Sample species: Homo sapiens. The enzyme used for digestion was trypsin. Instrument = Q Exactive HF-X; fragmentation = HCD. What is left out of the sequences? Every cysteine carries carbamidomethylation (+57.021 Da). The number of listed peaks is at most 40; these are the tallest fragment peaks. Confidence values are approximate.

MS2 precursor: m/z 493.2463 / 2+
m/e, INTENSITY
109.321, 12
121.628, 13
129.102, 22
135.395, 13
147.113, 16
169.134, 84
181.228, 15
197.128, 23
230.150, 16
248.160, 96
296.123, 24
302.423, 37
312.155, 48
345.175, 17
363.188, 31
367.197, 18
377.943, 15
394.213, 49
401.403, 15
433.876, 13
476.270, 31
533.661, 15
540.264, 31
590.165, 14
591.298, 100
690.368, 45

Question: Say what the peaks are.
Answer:
129.102 → y(1)-H2O
147.113 → y(1)
169.134 → internal PV-CO
197.128 → internal PV
230.150 → y(2)-H2O
248.160 → y(2)
296.123 → b(3)
312.155 → internal PVD
345.175 → y(3)-H2O
363.188 → y(3)
394.213 → y(7)(2+)
476.270 → y(4)
540.264 → internal PVDID
591.298 → y(5)
690.368 → y(6)

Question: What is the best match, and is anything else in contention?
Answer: (pyro)-QSPVDIDTK 0.99

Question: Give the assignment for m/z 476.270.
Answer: The peak at m/z 476.270 comes from y(4), that is, the last 4 residues (IDTK), charge 1+.